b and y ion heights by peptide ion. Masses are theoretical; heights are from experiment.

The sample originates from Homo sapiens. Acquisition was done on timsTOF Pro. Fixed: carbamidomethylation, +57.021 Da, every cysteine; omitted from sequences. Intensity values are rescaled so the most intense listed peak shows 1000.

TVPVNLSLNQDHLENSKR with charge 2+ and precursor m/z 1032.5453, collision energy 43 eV
390.246	821 y3;
504.289	1000 y4;
511.287	750 b5;
746.416	447 y6;
883.474	875 y7;
1126.560	214 y9;
1240.603	393 y10;
1440.719	179 y12

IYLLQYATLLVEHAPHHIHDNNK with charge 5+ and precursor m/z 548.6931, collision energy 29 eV
261.156	500 y2;
277.155	1000 b2;
390.239	459 b3;
439.217	877 y7(2+);
490.226	510 y4;
503.323	286 b4;
556.273	521 y9(2+);
591.792	469 y10(2+);
627.284	408 y5;
631.381	214 b5;
660.321	479 y11(2+);
724.843	521 y12(2+);
740.369	255 y6;
774.377	235 y13(2+);
830.919	633 y14(2+);
887.461	582 y15(2+);
973.503	102 y17(2+);
1055.035	602 y18(2+);
1111.539	367 y9;
1119.064	214 y19(2+);
1182.576	102 y10

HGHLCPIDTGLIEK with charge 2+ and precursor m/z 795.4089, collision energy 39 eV
389.239	709 y3;
445.231	532 b4;
502.324	506 y4;
605.261	1000 b5;
660.393	557 y6;
985.556	443 y9;
1145.587	316 y10;
1201.578	329 b11;
1258.671	354 y11

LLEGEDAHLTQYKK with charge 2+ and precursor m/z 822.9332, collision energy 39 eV
227.175	667 b2;
275.208	821 y2;
356.218	250 b3;
413.239	738 b4;
438.271	1000 y3;
542.282	714 b5;
566.330	964 y4;
657.309	512 b6;
667.377	428 y5;
728.346	679 b7;
780.461	548 y6;
865.405	119 b8;
917.520	774 y7;
978.489	464 b9;
988.557	274 y8;
1079.537	250 b10;
1103.584	155 y9;
1207.595	119 b11;
1289.648	298 y11;
1418.691	488 y12

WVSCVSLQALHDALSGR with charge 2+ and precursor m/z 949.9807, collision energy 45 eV
286.155	538 b2;
319.172	817 y3;
373.187	269 b3;
432.257	516 y4;
503.294	936 y5;
533.218	462 b4;
618.321	1000 y6;
632.286	473 b5;
719.318	699 b6;
755.379	280 y7;
832.402	398 b7;
868.464	247 y8;
939.501	538 y9;
1031.498	355 b9;
1067.559	161 y10;
1267.675	290 y12